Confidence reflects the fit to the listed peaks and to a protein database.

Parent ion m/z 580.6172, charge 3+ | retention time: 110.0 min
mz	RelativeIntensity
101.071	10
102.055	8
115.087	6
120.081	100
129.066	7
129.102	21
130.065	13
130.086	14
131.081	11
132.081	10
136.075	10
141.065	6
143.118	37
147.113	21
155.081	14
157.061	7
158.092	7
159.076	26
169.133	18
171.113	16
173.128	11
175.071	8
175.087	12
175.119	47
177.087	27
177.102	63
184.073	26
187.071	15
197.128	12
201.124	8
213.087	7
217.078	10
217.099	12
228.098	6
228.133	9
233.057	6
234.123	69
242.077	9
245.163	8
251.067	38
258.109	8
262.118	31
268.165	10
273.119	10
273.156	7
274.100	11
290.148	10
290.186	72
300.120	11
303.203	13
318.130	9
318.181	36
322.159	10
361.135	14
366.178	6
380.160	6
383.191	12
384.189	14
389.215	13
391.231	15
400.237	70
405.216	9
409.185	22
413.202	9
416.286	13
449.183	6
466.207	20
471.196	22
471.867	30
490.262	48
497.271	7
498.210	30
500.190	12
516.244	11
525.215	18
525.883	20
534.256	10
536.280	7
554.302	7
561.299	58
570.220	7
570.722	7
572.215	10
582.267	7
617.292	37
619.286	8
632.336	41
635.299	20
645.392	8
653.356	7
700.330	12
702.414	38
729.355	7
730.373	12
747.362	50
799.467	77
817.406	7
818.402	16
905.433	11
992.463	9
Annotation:
120.08,immonium F
290.19,a2
177.10,a1
561.30,y5
747.36,y7
490.26,y4
175.12,y1
632.34,y6
617.29,b5-H2O
318.18,b2
635.30,b5
818.40,y8
361.14,SSAD internal
389.22,y3
730.37,b6-H2O
516.24,b4-H2O
300.12,SET-H2O internal
905.43,y9
273.12,y2-NH3
534.26,b4
290.15,y2
318.13,SET internal
405.22,b3
992.46,y10
258.11,ADA internal
102.06,immonium E
729.36,y7-H2O
158.09,y1-NH3
817.41,b7-H2O
Match: (+57.02)-FLSETLSSADAATVDR
Confidence in the match: likely, 65%
Lower-ranked matches: nothing close

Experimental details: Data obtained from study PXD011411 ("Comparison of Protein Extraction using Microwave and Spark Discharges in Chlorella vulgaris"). The sample was sourced from Chlorella vulgaris. Sample conditions: material: whole cells; treatment: spark discharge; extract: pellet; time: directly processed. The protein sample was treated with trypsin for digestion. The spectra come from Q Exactive, and fragmentation was by HCD.